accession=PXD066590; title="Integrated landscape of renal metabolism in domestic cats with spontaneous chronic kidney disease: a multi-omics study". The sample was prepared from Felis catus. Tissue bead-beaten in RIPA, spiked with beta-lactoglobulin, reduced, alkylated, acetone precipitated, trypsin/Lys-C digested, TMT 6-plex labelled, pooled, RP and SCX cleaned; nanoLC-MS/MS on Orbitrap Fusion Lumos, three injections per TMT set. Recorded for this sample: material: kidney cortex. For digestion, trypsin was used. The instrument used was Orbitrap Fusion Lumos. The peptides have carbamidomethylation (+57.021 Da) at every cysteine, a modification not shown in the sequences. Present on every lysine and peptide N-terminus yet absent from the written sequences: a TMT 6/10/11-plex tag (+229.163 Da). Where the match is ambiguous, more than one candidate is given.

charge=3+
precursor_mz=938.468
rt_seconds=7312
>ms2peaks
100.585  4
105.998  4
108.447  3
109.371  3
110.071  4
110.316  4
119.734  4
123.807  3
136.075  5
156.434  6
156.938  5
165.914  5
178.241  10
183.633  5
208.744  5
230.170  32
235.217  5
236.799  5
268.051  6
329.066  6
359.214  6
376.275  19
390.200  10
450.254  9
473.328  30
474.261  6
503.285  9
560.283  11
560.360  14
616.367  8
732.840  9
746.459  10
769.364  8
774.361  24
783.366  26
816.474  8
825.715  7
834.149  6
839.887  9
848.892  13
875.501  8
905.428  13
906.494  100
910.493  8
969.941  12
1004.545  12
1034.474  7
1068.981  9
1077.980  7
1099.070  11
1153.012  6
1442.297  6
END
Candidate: DRFGLEGDEESTMLEESVSPK
Certainty: 99%
PTMs: only the fixed ones
Intensity explained: 46%
Taxon: Felis catus
Measured neutral mass: 2812.382 Da
Residues the ladder does not order: D1-E6, G7-D8, E9-S11
Fragment annotation: tag ion = 230.17, y1 = 376.28, y2 = 473.33, b6 2+ = 474.26, b8 2+ = 560.28, y3 = 560.36, b11 2+ = 732.84, y5 = 746.46, b12-H2O 2+ = 774.36, b12 2+ = 783.37, b13-H2O 2+ = 839.89, b13 2+ = 848.89, y6 = 875.50, b14 2+ = 905.43, b15 2+ = 969.94, b16 2+ = 1034.47, b17-H2O 2+ = 1068.98, b17 2+ = 1077.98